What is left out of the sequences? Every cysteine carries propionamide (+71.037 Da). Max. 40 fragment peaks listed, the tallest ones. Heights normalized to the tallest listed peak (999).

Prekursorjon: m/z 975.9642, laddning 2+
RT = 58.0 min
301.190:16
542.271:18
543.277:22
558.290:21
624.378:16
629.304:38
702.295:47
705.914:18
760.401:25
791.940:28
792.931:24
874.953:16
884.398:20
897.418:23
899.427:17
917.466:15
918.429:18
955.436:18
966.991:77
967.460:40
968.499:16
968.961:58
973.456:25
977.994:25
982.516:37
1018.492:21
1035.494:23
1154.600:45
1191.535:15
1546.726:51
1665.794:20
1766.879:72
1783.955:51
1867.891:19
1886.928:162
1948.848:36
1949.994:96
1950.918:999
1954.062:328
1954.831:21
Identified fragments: 760.401 y6 | 1035.494 y8 | 1546.726 y12 | 542.271 b5 | 629.304 b6 | 1191.535 b10 | 1950.918 prec
Putative peptide: GTFVHSTWTCPM[Oxidation]EVLR (0.90)
Mods: oxidation on M12; Formula: C86H131N23O25S2; Calculated monoisotopic mass: 1949.9128 Da; Precursor mass error: +0.5 ppm; Intensity explained: 44%; Bonds covered: 5 of 15; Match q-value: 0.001; Neutral mass: 1949.914 Da; Residues whose order the peaks leave open: G1-V4, T7-W8, T9-C10, P11-R16

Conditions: Sample from Homo sapiens. Peptides were generated by digestion with trypsin. The spectra were recorded on timsTOF Pro.